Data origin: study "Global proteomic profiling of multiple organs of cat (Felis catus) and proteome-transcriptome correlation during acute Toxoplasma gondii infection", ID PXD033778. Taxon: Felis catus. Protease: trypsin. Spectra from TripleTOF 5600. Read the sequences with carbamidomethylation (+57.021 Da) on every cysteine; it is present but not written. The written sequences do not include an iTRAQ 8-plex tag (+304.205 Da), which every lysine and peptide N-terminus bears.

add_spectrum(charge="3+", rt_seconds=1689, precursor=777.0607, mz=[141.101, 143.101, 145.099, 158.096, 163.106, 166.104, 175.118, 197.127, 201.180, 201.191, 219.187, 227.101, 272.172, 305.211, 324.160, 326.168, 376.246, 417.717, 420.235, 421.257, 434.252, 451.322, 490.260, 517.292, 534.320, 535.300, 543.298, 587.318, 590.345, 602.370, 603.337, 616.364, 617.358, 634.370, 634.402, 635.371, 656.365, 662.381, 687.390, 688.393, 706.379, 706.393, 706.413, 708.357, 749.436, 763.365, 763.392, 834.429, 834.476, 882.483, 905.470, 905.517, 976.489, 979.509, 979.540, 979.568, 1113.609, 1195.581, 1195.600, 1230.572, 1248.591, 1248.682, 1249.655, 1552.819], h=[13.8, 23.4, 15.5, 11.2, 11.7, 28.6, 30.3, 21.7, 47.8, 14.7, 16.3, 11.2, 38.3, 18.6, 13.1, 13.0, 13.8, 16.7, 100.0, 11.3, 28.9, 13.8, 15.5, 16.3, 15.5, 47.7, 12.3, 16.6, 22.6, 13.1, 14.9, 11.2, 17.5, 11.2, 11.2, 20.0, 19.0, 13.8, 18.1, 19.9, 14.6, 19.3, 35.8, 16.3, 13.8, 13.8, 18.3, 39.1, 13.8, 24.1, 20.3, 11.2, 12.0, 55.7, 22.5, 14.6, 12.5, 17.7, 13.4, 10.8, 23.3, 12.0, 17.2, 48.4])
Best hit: ETPMAAASASEPPELAAEPR, probability 99%
Modified residues: only the fixed ones
Formula: C92[13C]7H161N26[15N]O35S
Monoisotopic mass: 2328.1574 Da
Matched intensity: 33%
Measured neutral mass: 2328.160 Da
Residues the ladder does not order: P3-M4, S8-A9, S10-E11, P13-E14, A16-E18
What each peak is: y1 = 175.118, y2 = 272.172, tag ion = 305.211, b1 = 434.252, y9++ = 490.260, b2-H2O = 517.292, b2 = 535.300, y5 = 543.298, y6 = 656.365, b4 = 763.392, b5 = 834.429, y8 = 882.483, b6 = 905.470, b7 = 976.489, y9 = 979.509, y11 = 1195.600, y12-H2O = 1248.591